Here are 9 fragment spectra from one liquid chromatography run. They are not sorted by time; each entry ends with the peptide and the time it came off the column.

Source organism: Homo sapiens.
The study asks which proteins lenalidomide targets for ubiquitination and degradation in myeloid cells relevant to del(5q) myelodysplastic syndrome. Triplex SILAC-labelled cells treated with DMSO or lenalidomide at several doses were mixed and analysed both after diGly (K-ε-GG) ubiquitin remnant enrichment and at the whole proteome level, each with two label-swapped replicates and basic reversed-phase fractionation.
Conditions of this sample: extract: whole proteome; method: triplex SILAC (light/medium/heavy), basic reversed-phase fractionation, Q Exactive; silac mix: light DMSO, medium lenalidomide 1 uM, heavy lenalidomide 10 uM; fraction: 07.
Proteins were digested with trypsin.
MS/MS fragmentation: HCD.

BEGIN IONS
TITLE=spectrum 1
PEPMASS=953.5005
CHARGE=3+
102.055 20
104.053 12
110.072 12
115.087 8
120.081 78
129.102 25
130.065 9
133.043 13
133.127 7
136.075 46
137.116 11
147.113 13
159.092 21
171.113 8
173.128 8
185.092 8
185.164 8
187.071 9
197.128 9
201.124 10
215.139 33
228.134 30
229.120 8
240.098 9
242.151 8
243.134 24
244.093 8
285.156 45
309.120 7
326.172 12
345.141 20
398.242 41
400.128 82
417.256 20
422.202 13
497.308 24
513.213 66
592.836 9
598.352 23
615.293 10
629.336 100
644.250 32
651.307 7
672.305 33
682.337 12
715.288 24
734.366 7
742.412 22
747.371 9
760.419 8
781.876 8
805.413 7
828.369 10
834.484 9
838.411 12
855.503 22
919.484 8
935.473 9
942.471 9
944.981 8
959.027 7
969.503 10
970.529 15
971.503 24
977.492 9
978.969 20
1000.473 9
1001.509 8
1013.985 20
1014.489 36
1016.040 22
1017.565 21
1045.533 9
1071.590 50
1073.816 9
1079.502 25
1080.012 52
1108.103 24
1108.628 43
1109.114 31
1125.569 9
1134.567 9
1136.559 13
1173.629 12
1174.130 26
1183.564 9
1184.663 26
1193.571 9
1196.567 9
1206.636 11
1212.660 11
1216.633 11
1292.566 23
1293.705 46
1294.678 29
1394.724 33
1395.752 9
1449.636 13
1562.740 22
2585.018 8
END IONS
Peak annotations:
147.113	y1 +K
417.256	y3 +NR
629.336	y5 +PD
742.412	y6 +L
855.503	y7 +L
970.529	y8 +D
1071.590	y9 +T
1184.663	y10 +I
592.836	y10++
834.484	y14++
1016.040	y17++ +DTF
1108.103	y19++ +AL
1173.629	y20++ +M
240.098	b2 +[Gln->pyro-Glu]-QQ
400.128	b3 +C[Carbamidomethyl]
513.213	b4 +L
644.250	b5 +M
715.288	b6 +A
828.369	b7 +L
944.981	b16++
129.102	y1-H2O
651.307	b11-H2O++
326.172	internal LPD
102.055	immonium E
104.053	immonium M
120.081	immonium F
133.043	immonium C(cam)
1174.130	y20++ iso1
Potential peptides:
1) [Gln->pyro-Glu]-QQC[Carbamidomethyl]LMALDTFKELLITDLLPDNRK: 0.99
RT: 95.6 min

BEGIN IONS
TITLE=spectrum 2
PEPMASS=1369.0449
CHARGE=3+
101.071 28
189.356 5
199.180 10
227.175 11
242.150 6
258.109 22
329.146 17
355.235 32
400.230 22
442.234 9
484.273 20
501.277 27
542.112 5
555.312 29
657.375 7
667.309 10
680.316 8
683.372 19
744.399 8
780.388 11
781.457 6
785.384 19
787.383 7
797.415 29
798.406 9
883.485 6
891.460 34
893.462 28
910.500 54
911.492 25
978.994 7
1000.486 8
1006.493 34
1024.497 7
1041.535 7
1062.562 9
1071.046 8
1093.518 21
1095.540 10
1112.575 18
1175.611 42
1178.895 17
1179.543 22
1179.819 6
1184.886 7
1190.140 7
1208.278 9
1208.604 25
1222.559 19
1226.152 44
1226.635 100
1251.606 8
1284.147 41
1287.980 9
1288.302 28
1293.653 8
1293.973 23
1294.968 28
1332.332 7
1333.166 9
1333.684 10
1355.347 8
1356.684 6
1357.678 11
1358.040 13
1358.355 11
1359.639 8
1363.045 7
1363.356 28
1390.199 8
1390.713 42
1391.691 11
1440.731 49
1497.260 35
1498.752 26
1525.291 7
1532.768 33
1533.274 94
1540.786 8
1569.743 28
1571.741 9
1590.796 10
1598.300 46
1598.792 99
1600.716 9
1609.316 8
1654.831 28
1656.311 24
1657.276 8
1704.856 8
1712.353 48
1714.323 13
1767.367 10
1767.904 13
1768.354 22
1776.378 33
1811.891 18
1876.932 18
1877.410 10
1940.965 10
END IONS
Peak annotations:
400.230	y3 +PQR
501.277	y4 +T
657.375	y6 +GV
744.399	y7 +S
891.460	y8 +F
1006.493	y9 +D
1093.518	y10 +S
1222.559	y11 +E
1359.639	y12 +H
680.316	y12++
1569.743	y14 +PL
785.384	y14++
1175.611	y22++
1226.152	y23++ +T
1333.166	y25++ +VD
1390.199	y26++ +N
1497.260	y28++ +LT
1532.768	y29++ +A
1598.300	y30++ +M
1293.653	y36+++
227.175	b2 +IL
355.235	b3 +Q
484.273	b4 +E
555.312	b5 +A
683.372	b6 +Q
797.415	b7 +N
910.500	b8 +L
1041.535	b9 +M
1112.575	b10 +A
1440.731	b13 +LTN
1654.831	b15 +VD
1767.367	y33-NH3++
780.388	b7-NH3
893.462	b8-NH3
1024.497	b9-NH3
1095.540	b10-NH3
1598.792	b30-H2O++
199.180	a2
1363.045	precursor-H2O+++
1363.356	precursor-NH3+++
242.150	internal LQ
258.109	internal QE
329.146	internal QEA
101.071	immonium Q
1533.274	y29++ iso1
Potential peptides:
1) ILQEAQNLMALTNVDTPLKGGLNTPLHESDFSGVTPQR: 0.99
RT: 87.7 min

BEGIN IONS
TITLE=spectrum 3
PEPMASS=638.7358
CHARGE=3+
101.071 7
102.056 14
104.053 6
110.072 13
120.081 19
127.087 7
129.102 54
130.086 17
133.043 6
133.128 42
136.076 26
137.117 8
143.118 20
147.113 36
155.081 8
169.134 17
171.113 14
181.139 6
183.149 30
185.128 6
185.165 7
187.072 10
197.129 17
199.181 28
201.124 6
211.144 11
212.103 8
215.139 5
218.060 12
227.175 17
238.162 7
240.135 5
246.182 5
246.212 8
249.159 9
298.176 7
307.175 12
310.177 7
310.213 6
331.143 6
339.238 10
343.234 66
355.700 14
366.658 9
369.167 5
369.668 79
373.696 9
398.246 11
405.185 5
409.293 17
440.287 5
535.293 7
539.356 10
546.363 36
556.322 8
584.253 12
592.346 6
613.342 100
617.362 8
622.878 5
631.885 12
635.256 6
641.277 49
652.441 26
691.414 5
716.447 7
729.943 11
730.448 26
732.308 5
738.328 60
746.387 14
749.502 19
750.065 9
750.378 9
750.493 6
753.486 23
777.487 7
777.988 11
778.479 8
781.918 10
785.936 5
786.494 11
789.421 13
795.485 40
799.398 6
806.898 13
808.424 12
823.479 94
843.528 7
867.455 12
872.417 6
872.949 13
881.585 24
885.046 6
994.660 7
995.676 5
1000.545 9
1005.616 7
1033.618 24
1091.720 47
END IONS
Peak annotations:
147.113	y1 +K
246.182	y2 +V
343.234	y3 +P
652.441	y6 +PVI
753.486	y7 +T
881.585	y8 +K
994.660	y9 +I
1091.720	y10 +P
546.363	y10++
556.322	b6
613.342	b7 +G
307.175	b7++
355.700	b8++ +P
823.479	b9 +I
1033.618	b11 +PI
631.885	b13++ +KT
729.943	b15++ +PV
786.494	b16++ +I
129.102	y1-H2O
130.086	y1-NH3
622.878	b13-H2O++
777.487	b16-H2O++
795.485	a9
1005.616	a11
298.176	internal TPV
310.213	internal PVI
339.238	internal PIK
440.287	internal PIKT
777.988	b16-H2O++ iso1
Potential peptides:
1) RGTIGAGPIPIKTPVIPVK: 0.99
RT: 62.4 min

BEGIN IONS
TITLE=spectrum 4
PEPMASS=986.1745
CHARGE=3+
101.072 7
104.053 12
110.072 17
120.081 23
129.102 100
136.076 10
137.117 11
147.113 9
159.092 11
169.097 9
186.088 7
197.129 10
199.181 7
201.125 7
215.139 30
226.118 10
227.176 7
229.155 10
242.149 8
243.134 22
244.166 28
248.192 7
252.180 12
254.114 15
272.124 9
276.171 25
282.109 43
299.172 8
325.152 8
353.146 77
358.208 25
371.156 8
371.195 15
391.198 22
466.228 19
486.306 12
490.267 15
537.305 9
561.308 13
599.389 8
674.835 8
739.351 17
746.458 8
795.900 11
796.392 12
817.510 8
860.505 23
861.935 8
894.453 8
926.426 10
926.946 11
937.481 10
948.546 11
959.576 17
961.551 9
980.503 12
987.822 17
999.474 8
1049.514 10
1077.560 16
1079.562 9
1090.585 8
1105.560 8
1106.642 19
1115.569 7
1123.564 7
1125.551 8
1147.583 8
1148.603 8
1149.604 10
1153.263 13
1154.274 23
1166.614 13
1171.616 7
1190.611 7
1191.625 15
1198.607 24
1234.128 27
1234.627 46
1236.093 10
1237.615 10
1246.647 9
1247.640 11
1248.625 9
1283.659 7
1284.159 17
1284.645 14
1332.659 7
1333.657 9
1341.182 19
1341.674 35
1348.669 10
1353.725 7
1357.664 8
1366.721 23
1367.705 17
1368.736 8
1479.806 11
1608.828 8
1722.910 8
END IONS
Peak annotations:
147.113	y1 +K
244.166	y2 +P
358.208	y3 +N
486.306	y4 +K
599.389	y5 +L
746.458	y6 +F
860.505	y7 +N
959.576	y8 +V
1106.642	y9 +F
1366.721	y11 +ME
1479.806	y12 +I
1608.828	y13 +E
1198.607	y20++
1234.128	y21++ +A
1283.659	y22++ +V
1341.182	y23++ +D
894.453	y23+++
276.171	b2 +FK
391.198	b3 +D
490.267	b4 +V
561.308	b5 +A
1348.669	b12
674.835	b12++
739.351	b13++ +E
795.900	b14++ +I
999.474	b17++ +MEF
1236.093	b21++
129.102	y1-H2O
1332.659	y23-NH3++
980.503	precursor-NH3+++
104.053	immonium M
120.081	immonium F
1234.627	y21++ iso1
1284.159	y22++ iso1
1341.674	y23++ iso1
Potential peptides:
1) FKDVAGC[Carbamidomethyl]EEAKLEIMEFVNFLKNPK: 0.99
RT: 94.8 min

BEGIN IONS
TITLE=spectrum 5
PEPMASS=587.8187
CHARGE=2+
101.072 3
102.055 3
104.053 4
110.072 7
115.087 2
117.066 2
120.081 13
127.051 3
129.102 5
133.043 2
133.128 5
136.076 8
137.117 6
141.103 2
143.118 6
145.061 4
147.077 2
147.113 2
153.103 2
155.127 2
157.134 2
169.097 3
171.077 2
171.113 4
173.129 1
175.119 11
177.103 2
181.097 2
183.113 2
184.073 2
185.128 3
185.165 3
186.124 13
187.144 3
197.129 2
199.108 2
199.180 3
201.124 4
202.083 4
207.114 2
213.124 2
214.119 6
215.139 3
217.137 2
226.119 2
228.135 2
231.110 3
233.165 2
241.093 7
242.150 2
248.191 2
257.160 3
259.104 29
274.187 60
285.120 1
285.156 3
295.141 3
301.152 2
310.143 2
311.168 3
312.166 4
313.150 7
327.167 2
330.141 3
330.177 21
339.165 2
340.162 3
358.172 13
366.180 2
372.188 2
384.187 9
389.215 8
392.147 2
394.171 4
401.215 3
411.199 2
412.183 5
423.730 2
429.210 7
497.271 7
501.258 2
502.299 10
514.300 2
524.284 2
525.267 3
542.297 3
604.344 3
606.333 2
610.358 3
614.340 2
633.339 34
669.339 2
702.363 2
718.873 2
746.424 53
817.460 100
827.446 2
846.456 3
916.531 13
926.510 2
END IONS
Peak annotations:
175.119	y1 +R
274.187	y2 +V
389.215	y3 +D
502.299	y4 +L
633.339	y5 +M
746.424	y6 +L
817.460	y7 +A
916.531	y8 +V
145.061	b2 +GS
259.104	b3 +N
358.172	b4 +V
429.210	b5 +A
542.297	b6 +L
257.160	y2-NH3
372.188	y3-NH3
127.051	b2-H2O
241.093	b3-H2O
340.162	b4-H2O
411.199	b5-H2O
412.183	b5-NH3
524.284	b6-H2O
525.267	b6-NH3
117.066	a2
231.110	a3
330.177	a4
401.215	a5
514.300	a6
143.118	internal VA-CO
157.134	internal AL-CO
171.113	internal VA
184.073	internal SN-H2O
185.128	internal AL
186.124	internal NV-CO
202.083	internal SN
214.119	internal NV
285.156	internal NVA
301.152	internal SNV
104.053	immonium M
Potential peptides:
1) GSNVALMLDVR: 0.99
RT: 62.8 min

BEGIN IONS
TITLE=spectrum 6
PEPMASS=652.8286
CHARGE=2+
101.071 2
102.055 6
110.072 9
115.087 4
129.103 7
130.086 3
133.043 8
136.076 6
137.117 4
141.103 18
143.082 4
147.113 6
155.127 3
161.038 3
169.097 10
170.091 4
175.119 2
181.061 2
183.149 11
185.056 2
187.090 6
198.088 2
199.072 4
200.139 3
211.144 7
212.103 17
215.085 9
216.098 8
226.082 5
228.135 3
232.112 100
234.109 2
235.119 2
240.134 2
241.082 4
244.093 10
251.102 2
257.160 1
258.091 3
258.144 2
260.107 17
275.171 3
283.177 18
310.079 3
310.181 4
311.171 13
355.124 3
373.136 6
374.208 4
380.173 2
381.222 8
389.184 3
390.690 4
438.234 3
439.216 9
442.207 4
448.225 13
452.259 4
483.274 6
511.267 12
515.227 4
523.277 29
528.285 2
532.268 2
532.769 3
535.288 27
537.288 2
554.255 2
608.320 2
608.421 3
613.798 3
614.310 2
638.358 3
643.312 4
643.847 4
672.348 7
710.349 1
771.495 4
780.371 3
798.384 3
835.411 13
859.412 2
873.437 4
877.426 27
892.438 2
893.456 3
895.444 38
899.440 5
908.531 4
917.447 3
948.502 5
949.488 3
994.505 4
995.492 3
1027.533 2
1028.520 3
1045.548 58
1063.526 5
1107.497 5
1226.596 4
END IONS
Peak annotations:
147.113	y1 +K
275.171	y2 +Q
438.234	y3 +Y
535.288	y4 +P
672.348	y5 +H
835.411	y6 +Y
948.502	y7 +L
1045.548	y8 +P
523.277	y8++
260.107	b2 +C[Carbamidomethyl]V
129.103	y1-H2O
130.086	y1-NH3
257.160	y2-H2O
258.144	y2-NH3
1028.520	y8-NH3
133.043	a1
232.112	a2
374.208	internal PLY
389.184	internal PYQ
511.267	internal PLYH
608.320	internal PLYHP
101.071	immonium Q
110.072	immonium H
136.076	immonium Y
Potential peptides:
1) C[Carbamidomethyl]VPLYHPYQK: 0.99
RT: 33.2 min

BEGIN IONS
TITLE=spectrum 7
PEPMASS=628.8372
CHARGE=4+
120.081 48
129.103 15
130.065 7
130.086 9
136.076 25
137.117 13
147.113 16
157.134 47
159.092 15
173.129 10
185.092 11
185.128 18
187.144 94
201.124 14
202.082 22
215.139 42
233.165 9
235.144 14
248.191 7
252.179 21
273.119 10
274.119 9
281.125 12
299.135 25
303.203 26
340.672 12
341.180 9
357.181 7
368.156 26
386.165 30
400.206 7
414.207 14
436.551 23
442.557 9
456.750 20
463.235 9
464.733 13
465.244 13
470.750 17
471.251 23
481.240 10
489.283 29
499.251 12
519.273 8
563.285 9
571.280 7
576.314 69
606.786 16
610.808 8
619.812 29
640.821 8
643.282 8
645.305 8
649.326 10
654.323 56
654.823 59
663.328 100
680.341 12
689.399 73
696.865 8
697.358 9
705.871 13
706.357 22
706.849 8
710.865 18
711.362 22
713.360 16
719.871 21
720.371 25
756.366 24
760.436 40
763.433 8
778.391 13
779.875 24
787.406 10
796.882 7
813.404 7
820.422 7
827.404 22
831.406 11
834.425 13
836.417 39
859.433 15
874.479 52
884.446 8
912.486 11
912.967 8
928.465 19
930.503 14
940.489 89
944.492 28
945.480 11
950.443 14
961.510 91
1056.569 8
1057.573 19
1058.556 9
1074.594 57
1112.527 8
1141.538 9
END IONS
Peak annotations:
147.113	y1 +K
303.203	y3 +GV
489.283	y4 +W
576.314	y5 +S
689.399	y6 +L
760.436	y7 +A
874.479	y8 +N
961.510	y9 +S
1074.594	y10 +L
185.128	b2 +AI
680.341	b6
340.672	b6++
827.404	b7 +F
414.207	b7++
940.489	b8 +I
470.750	b8++
519.273	b9++ +P
619.812	b11++ +SN
663.328	b12++ +S
442.557	b12+++
719.871	b13++ +I
129.103	y1-H2O
130.086	y1-NH3
944.492	y9-NH3
1057.573	y10-NH3
610.808	b11-H2O++
654.323	b12-H2O++
710.865	b13-H2O++
711.362	b13-NH3++
157.134	a2
173.129	internal SI-CO
185.092	internal PS
201.124	internal SI
202.082	internal SN
273.119	internal SNA
274.119	internal SW
281.125	internal PSN-H2O
299.135	internal PSN
386.165	internal PSNS
499.251	internal PSNSI
120.081	immonium F
159.092	immonium W
654.823	b12-H2O++ iso1
720.371	b13++ iso1
Potential peptides:
1) AIKDHDFIPSNSILSNALSWGVK: 0.99
RT: 84.4 min

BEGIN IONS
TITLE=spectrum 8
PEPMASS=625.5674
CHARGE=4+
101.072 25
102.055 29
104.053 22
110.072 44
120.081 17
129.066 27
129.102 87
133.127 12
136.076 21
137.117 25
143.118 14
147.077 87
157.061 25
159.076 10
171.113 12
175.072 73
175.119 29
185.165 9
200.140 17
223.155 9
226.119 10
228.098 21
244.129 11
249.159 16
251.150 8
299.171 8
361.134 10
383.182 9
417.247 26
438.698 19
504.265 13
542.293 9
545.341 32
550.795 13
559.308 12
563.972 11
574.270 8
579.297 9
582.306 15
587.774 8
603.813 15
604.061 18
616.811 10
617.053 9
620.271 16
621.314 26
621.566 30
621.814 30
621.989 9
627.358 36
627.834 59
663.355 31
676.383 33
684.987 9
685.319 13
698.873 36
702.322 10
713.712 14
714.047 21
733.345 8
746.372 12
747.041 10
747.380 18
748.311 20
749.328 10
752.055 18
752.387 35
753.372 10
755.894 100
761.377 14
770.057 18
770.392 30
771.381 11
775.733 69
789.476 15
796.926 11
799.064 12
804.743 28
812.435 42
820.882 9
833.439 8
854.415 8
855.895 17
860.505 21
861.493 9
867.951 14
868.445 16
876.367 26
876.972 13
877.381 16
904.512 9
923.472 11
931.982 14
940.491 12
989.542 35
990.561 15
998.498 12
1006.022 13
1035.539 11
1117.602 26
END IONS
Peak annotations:
175.119	y1 +R
417.247	y3 +LE
545.341	y4 +K
676.383	y5 +M
860.505	y7 +AL
989.542	y8 +E
1117.602	y9 +Q
559.308	y9++
627.834	y10++ +H
663.355	y11++ +A
698.873	y12++ +A
755.894	y13++ +N
504.265	y13+++
812.435	y14++ +L
940.491	y16++ +QQ
1006.022	y17++ +M
713.712	y18+++ +K
752.055	y19+++ +D
775.733	y20+++ +A
804.743	y21+++ +S
603.813	y21++++
175.072	b2 +SS
361.134	b4 +AD
620.271	b6 +KM
438.698	b8++ +QQ
587.774	b11++ +LNA
855.895	b16++
550.795	y9-NH3++
747.380	y13-NH3++
867.951	y15-NH3++
931.982	y16-NH3++
157.061	b2-H2O
228.098	b3-H2O
147.077	a2
621.314	precursor-NH3++++
159.076	internal SA
244.129	internal DK
299.171	internal LNA
101.072	immonium Q
102.055	immonium E
104.053	immonium M
110.072	immonium H
604.061	y21++++ iso1
621.566	precursor-NH3++++ iso1
621.814	precursor-NH3++++ iso2
714.047	y18+++ iso1
752.387	y19+++ iso1
Potential peptides:
1) SSADKMQQLNAAHQEALMKLER: 0.99
RT: 47.8 min

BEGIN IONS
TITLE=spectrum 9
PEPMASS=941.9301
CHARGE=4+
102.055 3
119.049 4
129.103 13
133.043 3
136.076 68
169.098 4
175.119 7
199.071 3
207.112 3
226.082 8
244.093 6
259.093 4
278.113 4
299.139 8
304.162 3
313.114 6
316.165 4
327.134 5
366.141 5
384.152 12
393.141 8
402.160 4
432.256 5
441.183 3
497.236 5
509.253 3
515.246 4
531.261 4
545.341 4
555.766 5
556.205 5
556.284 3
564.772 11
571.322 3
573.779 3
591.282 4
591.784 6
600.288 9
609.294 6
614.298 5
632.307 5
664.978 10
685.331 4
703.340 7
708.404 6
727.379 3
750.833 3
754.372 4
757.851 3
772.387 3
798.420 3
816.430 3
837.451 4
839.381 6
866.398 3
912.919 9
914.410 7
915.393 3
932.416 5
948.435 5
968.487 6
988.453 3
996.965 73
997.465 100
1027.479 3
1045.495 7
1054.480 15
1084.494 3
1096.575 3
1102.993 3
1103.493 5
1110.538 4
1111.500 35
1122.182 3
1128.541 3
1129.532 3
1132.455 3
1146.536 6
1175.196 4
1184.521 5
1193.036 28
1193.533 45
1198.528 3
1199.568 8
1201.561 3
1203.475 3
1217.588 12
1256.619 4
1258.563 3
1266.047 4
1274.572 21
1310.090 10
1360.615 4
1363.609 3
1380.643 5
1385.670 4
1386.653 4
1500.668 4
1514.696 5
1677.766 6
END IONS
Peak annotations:
175.119	y1 +R
304.162	y2 +E
432.256	y3 +K
545.341	y4 +L
708.404	y5 +Y
837.451	y6 +E
968.487	y7 +M
1096.575	y8 +K
1256.619	y9 +C[Carbamidomethyl]
1385.670	y10 +E
1514.696	y11 +E
757.851	y11++
1677.766	y12 +Y
839.381	y12++
912.919	y13++ +F
948.435	y14++ +A
996.965	y15++ +P
664.978	y15+++
1054.480	y16++ +D
1111.500	y17++ +N
1193.036	y18++ +Y
1274.572	y19++ +Y
1310.090	y20++ +A
1360.615	y21++ +T
244.093	b2 +EN
402.160	b4 +SA
515.246	b5 +L
772.387	b7 +KE
932.416	b8 +C[Carbamidomethyl]
1045.495	b9 +L
1146.536	b10 +T
573.779	b10++
1217.588	b11 +A
609.294	b11++
1380.643	b12 +Y
988.453	y15-NH3++
1102.993	y17-NH3++
1184.521	y18-NH3++
1266.047	y19-NH3++
226.082	b2-H2O
313.114	b3-H2O
384.152	b4-H2O
497.236	b5-H2O
754.372	b7-H2O
914.410	b8-H2O
915.393	b8-NH3
1027.479	b9-H2O
1128.541	b10-H2O
1129.532	b10-NH3
564.772	b10-H2O++
1199.568	b11-H2O
600.288	b11-H2O++
1363.609	b12-NH3
102.055	a1
169.098	internal PA
259.093	internal EE
278.113	internal YN
299.139	internal YY-CO
316.165	internal PAF
327.134	internal YY
393.141	internal YND
531.261	internal LKEC[Carbamidomethyl]
556.205	internal YYND
133.043	immonium C(cam)
136.076	immonium Y
997.465	y15++ iso1
1103.493	y17-NH3++ iso1
1193.533	y18++ iso1
Potential peptides:
1) ENSALKEC[Carbamidomethyl]LTAYYNDPAFYEEC[Carbamidomethyl]KMEYLKER: 0.99
RT: 69.0 min